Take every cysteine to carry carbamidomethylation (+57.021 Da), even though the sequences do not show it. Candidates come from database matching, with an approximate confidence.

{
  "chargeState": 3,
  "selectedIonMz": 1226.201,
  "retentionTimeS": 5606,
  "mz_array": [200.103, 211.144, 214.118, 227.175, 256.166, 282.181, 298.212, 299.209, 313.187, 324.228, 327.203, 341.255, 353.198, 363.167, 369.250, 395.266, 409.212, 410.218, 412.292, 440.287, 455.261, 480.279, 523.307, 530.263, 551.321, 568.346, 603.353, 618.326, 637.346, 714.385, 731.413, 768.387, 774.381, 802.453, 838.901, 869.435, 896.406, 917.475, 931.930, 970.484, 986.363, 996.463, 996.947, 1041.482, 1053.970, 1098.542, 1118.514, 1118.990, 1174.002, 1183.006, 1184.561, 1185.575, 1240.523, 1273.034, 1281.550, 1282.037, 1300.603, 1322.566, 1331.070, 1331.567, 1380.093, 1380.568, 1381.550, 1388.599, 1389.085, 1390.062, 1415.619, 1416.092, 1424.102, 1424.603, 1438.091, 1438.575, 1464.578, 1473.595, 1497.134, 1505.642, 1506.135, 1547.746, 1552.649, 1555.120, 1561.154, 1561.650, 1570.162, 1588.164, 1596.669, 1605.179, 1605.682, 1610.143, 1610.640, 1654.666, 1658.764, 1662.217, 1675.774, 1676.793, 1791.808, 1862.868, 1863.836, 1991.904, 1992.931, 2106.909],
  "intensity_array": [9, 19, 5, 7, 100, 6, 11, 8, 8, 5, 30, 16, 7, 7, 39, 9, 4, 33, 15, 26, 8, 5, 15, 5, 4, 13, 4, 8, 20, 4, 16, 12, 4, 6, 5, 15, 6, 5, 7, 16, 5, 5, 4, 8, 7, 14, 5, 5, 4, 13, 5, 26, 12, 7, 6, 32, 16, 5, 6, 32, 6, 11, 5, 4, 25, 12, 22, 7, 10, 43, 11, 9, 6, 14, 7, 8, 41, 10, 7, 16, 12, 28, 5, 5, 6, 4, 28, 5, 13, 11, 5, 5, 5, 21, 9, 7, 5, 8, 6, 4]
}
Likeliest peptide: AALLAQYADVT[Phospho]DEEDEADEK[Label:2H(4)]DDSGATTMNIGSDK[Label:2H(4)] - very strong, 99%
Calculated mass: 3675.5746 Da; Backbone bonds with an ion: 26 of 33; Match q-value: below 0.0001; Source protein: Coiled-coil domain-containing protein 43 (CCDC43, Q96MW1); Species: Homo sapiens; Observed mass: 3675.581 Da
Peak identities:
m/z 200.103: int. AQ
m/z 227.175: int. LL
m/z 256.166: b_3
m/z 298.212: int. ALL
m/z 313.187: int. LAQ
m/z 341.255: a_4
m/z 353.198: y_3
m/z 363.167: int. AQY
m/z 369.250: b_4
m/z 410.218: y_4
m/z 412.292: a_5
m/z 440.287: b_5
m/z 523.307: y_5
m/z 551.321: b_6-NH3
m/z 568.346: b_6
m/z 637.346: y_6
m/z 714.385: b_7-NH3
m/z 731.413: b_7
m/z 768.387: y_7
m/z 774.381: y_15(2+)
m/z 802.453: b_8
m/z 838.901: y_16(2+)
m/z 869.435: y_8
m/z 896.406: y_17(2+)
m/z 917.475: b_9
m/z 931.930: y_18(2+)
m/z 970.484: y_9
m/z 996.463: y_19(2+)
m/z 1053.970: y_20(2+)
m/z 1098.542: y_11
m/z 1174.002: y_22-H2O(2+)
m/z 1183.006: y_22(2+)
m/z 1185.575: y_12
m/z 1240.523: y_23(2+)
m/z 1282.037: y_24-H3PO4(2+)
m/z 1300.603: y_13
m/z 1331.567: y_25-H3PO4(2+)
m/z 1380.568: y_25(2+)
m/z 1389.085: y_26-H3PO4(2+)
m/z 1415.619: y_14
m/z 1424.603: b_13-NH3
m/z 1438.091: y_26(2+)
m/z 1464.578: y_27-H2O(2+)
m/z 1473.595: y_27(2+)
m/z 1506.135: y_28-H3PO4(2+)
m/z 1547.746: y_15
m/z 1552.649: b_14-H2O
m/z 1555.120: y_28(2+)
m/z 1570.162: y_29-H3PO4(2+)
m/z 1605.682: y_30-H3PO4(2+)
m/z 1610.143: y_29-H2O(2+)
m/z 1610.640: y_29-NH3(2+)
m/z 1654.666: y_30(2+)
m/z 1658.764: y_16-H2O
m/z 1662.217: y_31-H3PO4(2+)
m/z 1676.793: y_16
m/z 1791.808: y_17
m/z 1862.868: y_18
m/z 1991.904: y_19
m/z 2106.909: y_20

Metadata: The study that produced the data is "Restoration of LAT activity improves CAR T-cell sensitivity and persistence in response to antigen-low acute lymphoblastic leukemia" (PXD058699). Taxon: Homo sapiens. Sample details: strain: Jurkat (CD22BBz CAR clone) co-incubated with NALM6; material: cells; time: 15 min co-incubation; extract: phosphopeptides (TiO2 and Fe-NTA enrichment); fraction: high pH fraction 5. The proteins were cleaved with trypsin. Acquisition details: instrument Q Exactive HF-X, fragmentation HCD.